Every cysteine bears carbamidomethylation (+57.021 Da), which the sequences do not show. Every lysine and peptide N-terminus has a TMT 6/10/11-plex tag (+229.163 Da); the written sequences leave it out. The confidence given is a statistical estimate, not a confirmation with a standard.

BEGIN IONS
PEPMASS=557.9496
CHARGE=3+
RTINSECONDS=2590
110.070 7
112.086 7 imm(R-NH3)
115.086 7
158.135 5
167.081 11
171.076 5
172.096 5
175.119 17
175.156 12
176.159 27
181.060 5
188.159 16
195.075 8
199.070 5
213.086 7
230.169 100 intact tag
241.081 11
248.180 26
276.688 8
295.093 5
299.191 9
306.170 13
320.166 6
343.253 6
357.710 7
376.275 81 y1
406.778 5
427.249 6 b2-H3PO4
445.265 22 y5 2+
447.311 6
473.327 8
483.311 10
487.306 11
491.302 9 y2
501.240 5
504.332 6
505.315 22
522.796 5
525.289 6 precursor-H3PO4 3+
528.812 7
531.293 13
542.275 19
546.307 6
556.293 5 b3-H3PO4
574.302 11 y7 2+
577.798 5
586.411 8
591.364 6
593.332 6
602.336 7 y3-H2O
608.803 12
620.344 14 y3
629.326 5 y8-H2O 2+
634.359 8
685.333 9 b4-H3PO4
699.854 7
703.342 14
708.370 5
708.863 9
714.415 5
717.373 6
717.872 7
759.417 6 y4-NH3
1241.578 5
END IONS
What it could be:
1. S[+79.9663]QEELREDK | near certain
Precursor mass error: -0.7 ppm
Intensity explained: 39%
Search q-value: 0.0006
Source protein: Afadin (AFDN, P55196)
Taxon: Homo sapiens

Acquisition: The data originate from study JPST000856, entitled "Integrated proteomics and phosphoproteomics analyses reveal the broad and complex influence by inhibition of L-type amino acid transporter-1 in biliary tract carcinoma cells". Material from Homo sapiens was analysed. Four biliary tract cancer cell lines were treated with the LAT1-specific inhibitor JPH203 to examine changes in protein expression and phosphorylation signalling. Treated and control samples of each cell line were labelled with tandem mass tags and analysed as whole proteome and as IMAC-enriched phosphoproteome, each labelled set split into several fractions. Recorded for this sample: strain: KKU-100; material: biliary tract cancer cells; extract: IMAC phosphopeptide enrichment. Peptides were generated by digestion with trypsin. MS instrument: Q Exactive.